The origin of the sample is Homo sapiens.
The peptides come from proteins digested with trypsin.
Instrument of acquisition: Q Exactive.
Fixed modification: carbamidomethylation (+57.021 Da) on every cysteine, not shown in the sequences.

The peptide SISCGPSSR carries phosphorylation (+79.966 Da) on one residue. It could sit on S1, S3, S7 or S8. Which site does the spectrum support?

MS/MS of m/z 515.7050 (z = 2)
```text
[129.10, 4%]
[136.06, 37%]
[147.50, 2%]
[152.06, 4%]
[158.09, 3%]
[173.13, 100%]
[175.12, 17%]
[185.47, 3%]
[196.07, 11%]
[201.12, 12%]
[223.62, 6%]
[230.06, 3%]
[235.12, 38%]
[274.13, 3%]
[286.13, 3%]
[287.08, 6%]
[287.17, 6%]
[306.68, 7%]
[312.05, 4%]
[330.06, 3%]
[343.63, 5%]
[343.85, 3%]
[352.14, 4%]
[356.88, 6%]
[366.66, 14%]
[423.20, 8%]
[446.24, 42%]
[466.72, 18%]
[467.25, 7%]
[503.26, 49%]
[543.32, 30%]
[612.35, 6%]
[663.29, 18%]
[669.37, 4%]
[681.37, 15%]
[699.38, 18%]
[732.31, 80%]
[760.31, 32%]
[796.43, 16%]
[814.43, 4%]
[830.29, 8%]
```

b2+ at 201.12 and y7+ at 830.29 will fit S3 but will not fit S1. y4+ at 446.24, y5+ at 503.26 and y6+ at 663.29 can be matched with the modification on S3, but not with it on S7. S3, not S8, is consistent with y4+ at 446.24, y5+ at 503.26 and y6+ at 663.29. The modification resides on S3; written in full, SIS[+79.9663]CGPSSR.

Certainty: 99%
Marked peaks: 158.09 -> y1-NH3+ | 173.13 -> a2+ | 175.12 -> y1+ | 201.12 -> b2+ | 223.62 -> y4++ | 366.66 -> y7-H3PO4++ | 423.20 -> y8-H3PO4++ | 446.24 -> y4+ | 466.72 -> p-H3PO4++ | 503.26 -> y5+ | 663.29 -> y6+ | 732.31 -> y7-H3PO4+ | 830.29 -> y7+